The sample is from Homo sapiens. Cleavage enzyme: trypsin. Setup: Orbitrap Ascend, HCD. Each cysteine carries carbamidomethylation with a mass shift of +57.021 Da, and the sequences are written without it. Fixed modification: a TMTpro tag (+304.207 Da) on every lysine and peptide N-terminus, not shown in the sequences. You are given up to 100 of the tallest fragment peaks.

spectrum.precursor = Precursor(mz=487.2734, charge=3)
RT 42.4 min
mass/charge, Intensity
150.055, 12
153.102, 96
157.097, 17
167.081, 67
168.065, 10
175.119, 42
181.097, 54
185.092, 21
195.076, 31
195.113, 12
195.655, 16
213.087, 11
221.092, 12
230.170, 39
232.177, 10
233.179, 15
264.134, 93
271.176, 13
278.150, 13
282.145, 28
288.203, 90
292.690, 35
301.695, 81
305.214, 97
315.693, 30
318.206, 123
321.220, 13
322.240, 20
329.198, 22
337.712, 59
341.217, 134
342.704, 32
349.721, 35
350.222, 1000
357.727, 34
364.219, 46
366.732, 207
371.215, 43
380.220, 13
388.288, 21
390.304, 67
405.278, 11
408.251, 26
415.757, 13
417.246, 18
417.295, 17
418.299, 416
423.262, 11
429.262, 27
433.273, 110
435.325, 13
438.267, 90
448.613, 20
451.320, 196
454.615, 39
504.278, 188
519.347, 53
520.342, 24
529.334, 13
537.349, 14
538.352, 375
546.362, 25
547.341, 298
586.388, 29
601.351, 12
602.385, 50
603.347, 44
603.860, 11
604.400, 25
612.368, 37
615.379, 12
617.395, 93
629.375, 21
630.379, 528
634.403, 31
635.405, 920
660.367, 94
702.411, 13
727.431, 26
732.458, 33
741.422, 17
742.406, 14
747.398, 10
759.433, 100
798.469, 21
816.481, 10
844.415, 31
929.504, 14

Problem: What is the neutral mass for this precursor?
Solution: A neutral mass of 1458.798 Da follows from (m/z − 1.00728) × 3.

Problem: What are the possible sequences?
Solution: {"LET(ph)PPSK": "99%"}

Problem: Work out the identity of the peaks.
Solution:
* 451.320 = y1
* 538.352 = y2
* 635.405 = y3
* 318.206 = y3++
* 732.458 = y4
* 366.732 = y4++
* 418.299 = b1
* 547.341 = b2
* 520.342 = y2-H2O
* 617.395 = y3-H2O
* 357.727 = y4-H2O++
* 408.251 = y5-H3PO4++
* 529.334 = b2-H2O
* 630.379 = b3-H3PO4
* 727.431 = b4-H3PO4
* 390.304 = a1
* 519.347 = a2
* 454.615 = precursor-H3PO4+++
* 157.097 = int(PS-CO)
* 167.081 = int(PS-H2O)
* 185.092 = int(PS)
* 195.113 = int(PP)
* 264.134 = int(PPS-H2O)
* 282.145 = int(PPS)
* 305.214 = cleaved tag

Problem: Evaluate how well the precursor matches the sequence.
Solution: The m/z calculates to 487.2733, so the error is +0.2 ppm.

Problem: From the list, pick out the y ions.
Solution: y1, y2, y3 and y4.